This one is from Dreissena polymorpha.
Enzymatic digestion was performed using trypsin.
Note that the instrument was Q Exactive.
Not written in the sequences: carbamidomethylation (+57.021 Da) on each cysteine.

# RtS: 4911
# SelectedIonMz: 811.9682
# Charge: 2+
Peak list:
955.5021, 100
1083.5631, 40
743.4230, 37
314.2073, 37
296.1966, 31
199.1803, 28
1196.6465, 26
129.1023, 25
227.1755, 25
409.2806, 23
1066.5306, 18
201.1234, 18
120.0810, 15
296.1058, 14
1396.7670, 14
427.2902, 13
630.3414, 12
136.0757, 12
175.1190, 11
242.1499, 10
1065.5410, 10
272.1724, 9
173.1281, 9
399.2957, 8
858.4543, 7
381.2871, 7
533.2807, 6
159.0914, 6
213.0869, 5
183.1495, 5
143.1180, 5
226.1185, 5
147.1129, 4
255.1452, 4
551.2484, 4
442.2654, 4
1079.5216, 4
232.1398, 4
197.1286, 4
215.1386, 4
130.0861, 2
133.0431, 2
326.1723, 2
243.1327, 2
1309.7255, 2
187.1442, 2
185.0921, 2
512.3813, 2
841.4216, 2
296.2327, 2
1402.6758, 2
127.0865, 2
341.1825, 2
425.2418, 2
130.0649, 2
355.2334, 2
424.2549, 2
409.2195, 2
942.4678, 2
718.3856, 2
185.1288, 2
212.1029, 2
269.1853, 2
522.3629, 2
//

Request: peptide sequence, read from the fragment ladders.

The uncharged mass of the precursor at m/z 811.9682 (2+) is 1621.922 Da.

y series, reading in from the C-terminus, initial value water plus a proton (19.018):
y1 175.1190: +156.1012 = R
y2 272.1724: +97.0534 = P
y 630.3414: +358.1690 = an unassigned stretch
y 743.4230: +113.0816 = L/I
y 858.4543: +115.0313 = D
y 955.5021: +97.0478 = P
y 1083.5631: +128.0610 = Q
y 1196.6465: +113.0834 = L/I
y 1309.7255: +113.0790 = L/I
y 1396.7670: +87.0415 = S
How far from the last y ion to MH+? 226.16 = a gap consistent with L/I + L/I

b-ion series, N-terminus onward, starting at 1.007 (a proton):
b2 227.1755: +226.1682 = a gap consistent with L/I + L/I
b3 314.2073: +87.0318 = S
b4 427.2902: +113.0829 = L/I

So far the sequence reads (226.1682 Da)SLLQPDL(358.1690 Da)PR, with masses in place of the unread parts. L is written for L/I.

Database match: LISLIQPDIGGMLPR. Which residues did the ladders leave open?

The gap of 226.1682 is LI, calculated 226.168.
The gap of 358.1690 is GGML, calculated 358.167.
Its calculated mass is 1621.923 Da, and the precursor gives 1621.922.

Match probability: 0.99
Fragment assignments: 955.5021 y9+; 1083.5631 y10+; 743.4230 y7+; 314.2073 b3+; 296.1966 b3-H2O+; 199.1803 a2+; 1196.6465 y11+; 227.1755 b2+; 409.2806 b4-H2O+; 1066.5306 y10-NH3+; 201.1234 int(IS); 1396.7670 y13+; 427.2902 b4+; 630.3414 y6+; 175.1190 y1+; 242.1499 int(IQ); 272.1724 y2+; 173.1281 int(IS-CO); 399.2957 a4+; 858.4543 y8+; 533.2807 y10-H2O++; 213.0869 int(PD); 226.1185 int(QP); 255.1452 y2-NH3+; 442.2654 int(SLIQ); 326.1723 int(PDI); 1309.7255 y12+; 185.0921 int(PD-CO); 841.4216 y8-NH3+; 355.2334 int(LIQ); 522.3629 b5-H2O+